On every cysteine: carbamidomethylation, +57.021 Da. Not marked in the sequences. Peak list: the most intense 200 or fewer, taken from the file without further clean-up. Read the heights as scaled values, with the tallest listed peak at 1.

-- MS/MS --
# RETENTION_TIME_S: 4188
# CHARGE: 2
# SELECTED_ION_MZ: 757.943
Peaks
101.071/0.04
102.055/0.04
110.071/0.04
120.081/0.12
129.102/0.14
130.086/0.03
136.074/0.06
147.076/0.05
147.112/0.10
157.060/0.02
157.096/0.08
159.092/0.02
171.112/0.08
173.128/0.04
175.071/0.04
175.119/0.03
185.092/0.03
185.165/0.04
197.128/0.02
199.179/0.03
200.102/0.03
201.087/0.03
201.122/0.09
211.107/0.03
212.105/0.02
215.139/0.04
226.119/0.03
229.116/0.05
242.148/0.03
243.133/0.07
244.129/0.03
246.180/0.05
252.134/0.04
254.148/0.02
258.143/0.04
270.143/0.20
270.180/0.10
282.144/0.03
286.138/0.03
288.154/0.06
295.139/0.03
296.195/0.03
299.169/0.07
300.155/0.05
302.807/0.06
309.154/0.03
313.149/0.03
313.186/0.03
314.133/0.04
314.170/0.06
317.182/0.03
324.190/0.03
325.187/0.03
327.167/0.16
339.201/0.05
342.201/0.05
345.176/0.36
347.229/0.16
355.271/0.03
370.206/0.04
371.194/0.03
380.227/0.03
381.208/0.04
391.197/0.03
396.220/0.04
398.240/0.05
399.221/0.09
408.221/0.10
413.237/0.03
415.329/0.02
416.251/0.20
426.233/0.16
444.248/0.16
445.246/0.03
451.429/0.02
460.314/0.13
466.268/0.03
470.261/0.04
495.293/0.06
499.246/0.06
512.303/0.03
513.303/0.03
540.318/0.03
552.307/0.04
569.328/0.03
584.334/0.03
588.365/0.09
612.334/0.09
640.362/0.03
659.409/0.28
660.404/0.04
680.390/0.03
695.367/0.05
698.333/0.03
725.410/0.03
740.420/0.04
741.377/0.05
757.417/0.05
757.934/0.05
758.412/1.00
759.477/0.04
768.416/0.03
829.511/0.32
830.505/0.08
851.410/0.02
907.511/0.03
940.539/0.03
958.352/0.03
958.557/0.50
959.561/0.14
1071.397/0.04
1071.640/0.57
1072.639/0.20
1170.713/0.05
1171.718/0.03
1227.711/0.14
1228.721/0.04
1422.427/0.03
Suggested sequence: SSLGVIEAVAQITVK (prob. 99%)
Modifications: none
Chemical formula: C67H119N17O22
Monoisotopic mass: 1513.8716 Da
Neutral mass: 1513.871 Da
Residues the ladder does not order: A8-V9
Assigned peaks: 101.071 Q immonium, 102.055 E immonium, 129.102 y1-H2O, 130.086 y1-NH3, 147.076 a2, 147.112 y1, 157.060 b2-H2O, 157.096 internal GV, 171.112 internal LG, 173.128 internal SL-CO, 175.071 b2, 197.128 internal IT-H2O, 200.102 internal AQ, 201.087 internal EA, 201.122 internal SL, 215.139 internal IT, 242.148 internal QI, 243.133 internal IE, 246.180 y2, 258.143 internal SLG, 270.143 b3-H2O, 270.180 internal LGV, 282.144 internal EAV-H2O, 288.154 b3, 299.169 internal VAQ, 300.155 internal EAV, 313.186 internal AQI, 314.170 internal IEA, 317.182 a4, 324.190 internal VIE-H2O, 327.167 b4-H2O, 342.201 internal VIE, 345.176 b4, 347.229 y3, 370.206 internal AVAQ, 371.194 internal EAVA, 399.221 internal GVIE, 413.237 internal VIEA, 416.251 a5, 426.233 b5-H2O, 444.248 b5, 460.314 y4, 588.365 y5, 659.409 y6, 829.511 y8, 940.539 y9-H2O, 958.557 y9, 959.561 y9 iso1, 1071.640 y10, 1072.639 y10 iso1, 1170.713 y11, 1171.718 y11 iso1, 1227.711 y12, 1228.721 y12 iso1

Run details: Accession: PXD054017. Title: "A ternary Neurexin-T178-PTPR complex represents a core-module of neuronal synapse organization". Species in the dataset: Mus musculus and Rattus norvegicus. Sample conditions: genotype: T178B knockdown (shRNA); treatment: affinity purification with anti-PTPRS; method: Q Exactive HF-X, HCD top25. The digestion used trypsin.